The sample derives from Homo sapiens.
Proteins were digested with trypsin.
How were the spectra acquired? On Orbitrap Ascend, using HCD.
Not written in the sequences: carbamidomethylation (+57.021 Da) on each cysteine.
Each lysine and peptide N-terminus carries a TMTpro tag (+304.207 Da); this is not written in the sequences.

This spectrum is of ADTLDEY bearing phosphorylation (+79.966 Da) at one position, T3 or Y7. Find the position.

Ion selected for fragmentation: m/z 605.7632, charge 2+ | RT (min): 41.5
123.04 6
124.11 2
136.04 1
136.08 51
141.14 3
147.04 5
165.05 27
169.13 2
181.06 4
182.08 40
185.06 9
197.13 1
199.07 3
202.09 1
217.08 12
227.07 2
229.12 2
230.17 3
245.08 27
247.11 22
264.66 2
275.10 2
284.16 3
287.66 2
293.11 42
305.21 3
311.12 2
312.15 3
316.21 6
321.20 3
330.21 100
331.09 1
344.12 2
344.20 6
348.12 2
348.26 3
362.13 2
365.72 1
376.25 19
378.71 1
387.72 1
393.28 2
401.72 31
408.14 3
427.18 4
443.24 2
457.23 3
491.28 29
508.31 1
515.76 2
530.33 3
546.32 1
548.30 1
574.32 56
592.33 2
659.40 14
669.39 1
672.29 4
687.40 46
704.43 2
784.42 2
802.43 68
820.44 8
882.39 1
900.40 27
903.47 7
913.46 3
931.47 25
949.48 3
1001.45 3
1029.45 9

Looking at y1 at 182.08, b5 at 900.40 and b6 at 1029.45, the match is with T3, not with Y7. T3 is the site: ADT(ph)LDEY.

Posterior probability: 99%
Peak annotations: Y immonium = 136.08, y1 = 182.08, DE-CO internal = 217.08, DE-H2O internal = 227.07, LD internal = 229.12, DE internal = 245.08, y2-H2O = 293.11, tag ion = 305.21, y2 = 311.12, a1 = 348.26, b1 = 376.25, y3-H2O = 408.14, b2 = 491.28, b3-H3PO4 = 574.32, b3 = 672.29, b4-H3PO4 = 687.40, b5-H3PO4 = 802.43, b5-H2O = 882.39, b5 = 900.40, b6-H3PO4 = 931.47, a6 = 1001.45, b6 = 1029.45